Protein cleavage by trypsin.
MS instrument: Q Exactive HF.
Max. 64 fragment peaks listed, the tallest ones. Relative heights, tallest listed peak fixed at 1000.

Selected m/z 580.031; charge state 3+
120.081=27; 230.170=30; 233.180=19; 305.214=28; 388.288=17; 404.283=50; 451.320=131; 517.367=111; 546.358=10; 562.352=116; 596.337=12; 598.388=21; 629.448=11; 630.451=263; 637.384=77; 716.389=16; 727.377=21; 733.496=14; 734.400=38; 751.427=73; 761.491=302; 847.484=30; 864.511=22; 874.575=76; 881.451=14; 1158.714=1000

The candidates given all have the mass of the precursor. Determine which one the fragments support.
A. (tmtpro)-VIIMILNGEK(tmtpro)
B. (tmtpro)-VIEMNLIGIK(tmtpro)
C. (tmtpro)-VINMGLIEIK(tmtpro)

(A)
Matches (b and y ions) = 10 for A, 3 for B and 3 for C.

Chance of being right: 99%
Labelled peaks: b8 = 1158.714, b4 = 761.491, b3 = 630.451, y1 = 451.320, y2-18 = 562.352, b2 = 517.367, y3 = 637.384, b5 = 874.575, y4 = 751.427, b1 = 404.283, y4-17 = 734.400, y5-17 = 847.484, cleaved tag = 305.214, y5 = 864.511, a4 = 733.496